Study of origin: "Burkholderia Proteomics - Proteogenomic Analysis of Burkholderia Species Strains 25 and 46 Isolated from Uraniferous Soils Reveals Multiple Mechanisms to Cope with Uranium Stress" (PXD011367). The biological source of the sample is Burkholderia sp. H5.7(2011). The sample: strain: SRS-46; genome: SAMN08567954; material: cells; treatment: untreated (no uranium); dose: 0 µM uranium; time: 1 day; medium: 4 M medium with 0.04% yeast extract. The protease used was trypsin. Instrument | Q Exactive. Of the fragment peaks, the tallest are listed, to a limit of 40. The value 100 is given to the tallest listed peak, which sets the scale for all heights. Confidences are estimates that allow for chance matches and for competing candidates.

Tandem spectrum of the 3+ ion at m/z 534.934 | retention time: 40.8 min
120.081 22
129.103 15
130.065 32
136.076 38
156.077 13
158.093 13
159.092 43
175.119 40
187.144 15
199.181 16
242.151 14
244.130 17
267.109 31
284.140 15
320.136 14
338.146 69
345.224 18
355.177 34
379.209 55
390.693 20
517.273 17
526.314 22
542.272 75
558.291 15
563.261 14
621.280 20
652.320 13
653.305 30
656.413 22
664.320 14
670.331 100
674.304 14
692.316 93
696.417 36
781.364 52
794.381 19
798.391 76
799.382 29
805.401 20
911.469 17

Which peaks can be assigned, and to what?
175.12 [y1], 379.21 [y3], 542.27 [y4], 670.33 [y5], 798.39 [y6], 911.47 [y7], 267.11 [b2], 338.15 [b3], 621.28 [b5], 692.32 [b6], 805.40 [b7], 158.09 [y1-NH3], 653.31 [y5-NH3], 781.36 [y6-NH3], 320.14 [b3-H2O], 674.30 [b6-H2O], 664.32 [a6], 242.15 [internal LQ], 284.14 [internal PW], 355.18 [internal APW], 120.08 [Imm-F], 136.08 [Imm-Y], 159.09 [Imm-W]

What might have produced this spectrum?
EHAPWALQQYGFR
Probability: 0.99
Probable co-eluting peptide: RGGIAALGINYGDLGR, charge 3, m/z 534.96; its peaks: 345.22 [y3], 517.27 [y5], 526.31 [b6], 696.42 [b8], 794.38 [y7]